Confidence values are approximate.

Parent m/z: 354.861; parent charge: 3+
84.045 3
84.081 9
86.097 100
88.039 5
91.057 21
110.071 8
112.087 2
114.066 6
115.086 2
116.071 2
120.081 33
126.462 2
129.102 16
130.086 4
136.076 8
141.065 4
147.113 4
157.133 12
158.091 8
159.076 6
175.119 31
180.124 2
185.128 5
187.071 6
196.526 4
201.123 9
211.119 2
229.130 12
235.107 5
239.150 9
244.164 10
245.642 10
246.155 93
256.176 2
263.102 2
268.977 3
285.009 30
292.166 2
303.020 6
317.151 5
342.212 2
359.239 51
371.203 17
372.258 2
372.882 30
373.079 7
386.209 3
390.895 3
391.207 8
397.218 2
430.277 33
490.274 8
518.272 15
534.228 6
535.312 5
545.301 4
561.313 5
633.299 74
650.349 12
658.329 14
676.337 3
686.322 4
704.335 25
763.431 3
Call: VRDFDAIAR, very high, 99%
Modifications: none
Matched intensity: 69%
Bonds covered: 7 of 8
Order taken from the database: V1-R2
Assigned peaks: y1 175.12 | y2 246.16 | y3 359.24 | y3^2+ 180.12 | y4 430.28 | y5 545.30 | b2 256.18 | b3 371.20 | b4 518.27 | b5 633.30 | b5^2+ 317.15 | b6 704.34 | y1-NH3 158.09 | y2-NH3 229.13 | y3-NH3 342.21 | b2-NH3 239.15 | b2-NH3^2+ 120.08 | b6-H2O 686.32 | a4 490.27 | a6 676.34 | AI-CO internal 157.13 | DA-CO internal 159.08 | AI internal 185.13 | DA internal 187.07 | DF-CO internal 235.11 | DF internal 263.10 | RDFD internal 534.23 | imm(L/I) 86.10 | imm(D) 88.04 | imm(R-NH3) 112.09

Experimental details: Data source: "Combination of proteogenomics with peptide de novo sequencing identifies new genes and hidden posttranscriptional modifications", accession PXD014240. Organism of origin: Sordaria macrospora. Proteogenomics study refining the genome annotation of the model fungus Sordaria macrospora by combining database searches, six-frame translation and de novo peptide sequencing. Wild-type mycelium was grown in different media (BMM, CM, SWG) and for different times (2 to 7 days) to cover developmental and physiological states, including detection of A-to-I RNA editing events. Sample conditions: strain: R19027 (wild type); genotype: wild type; genome: PRJNA391581; material: mycelium; time: 7 days; medium: BMM liquid medium; method: trypsin digestion, pH 8. The peptides come from proteins digested with trypsin.